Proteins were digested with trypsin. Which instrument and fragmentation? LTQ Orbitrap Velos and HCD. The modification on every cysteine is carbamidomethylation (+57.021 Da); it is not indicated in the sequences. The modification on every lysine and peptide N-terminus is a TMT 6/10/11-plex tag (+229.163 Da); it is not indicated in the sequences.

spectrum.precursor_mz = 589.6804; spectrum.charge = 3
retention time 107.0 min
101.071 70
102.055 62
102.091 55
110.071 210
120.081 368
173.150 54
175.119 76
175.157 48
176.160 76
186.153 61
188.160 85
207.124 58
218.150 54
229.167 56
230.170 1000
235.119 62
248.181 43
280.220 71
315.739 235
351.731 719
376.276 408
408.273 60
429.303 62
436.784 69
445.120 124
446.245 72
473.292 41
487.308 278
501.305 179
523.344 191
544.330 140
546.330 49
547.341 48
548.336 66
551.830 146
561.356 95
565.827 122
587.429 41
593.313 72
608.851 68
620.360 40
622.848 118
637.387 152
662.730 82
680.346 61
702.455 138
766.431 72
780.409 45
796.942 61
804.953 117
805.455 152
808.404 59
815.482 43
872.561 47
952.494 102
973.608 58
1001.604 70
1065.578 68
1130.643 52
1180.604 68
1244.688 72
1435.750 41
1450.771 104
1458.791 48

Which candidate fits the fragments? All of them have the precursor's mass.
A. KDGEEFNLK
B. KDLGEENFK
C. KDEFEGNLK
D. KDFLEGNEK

The answer is B. A count of matched b and y ions gives 6 for A, 19 for B, 6 for C and 7 for D.

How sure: 99%
Peaks accounted for:
immonium E 102.06
immonium F 120.08
cleaved tag 230.17
b(2)++ 351.73
y(1)+ 376.28
b(3)++ 408.27
b(4)++ 436.78
b(5)++ 501.31
y(2)+ 523.34
b(6)++ 565.83
b(1)+ 587.43
y(3)-NH3+ 620.36
b(7)++ 622.85
y(3)+ 637.39
b(2)+ 702.46
y(4)+ 766.43
b(4)+ 872.56
y(6)+ 952.49
a(5)+ 973.61
b(5)+ 1001.60
y(7)+ 1065.58
b(6)+ 1130.64
y(8)+ 1180.60
b(7)+ 1244.69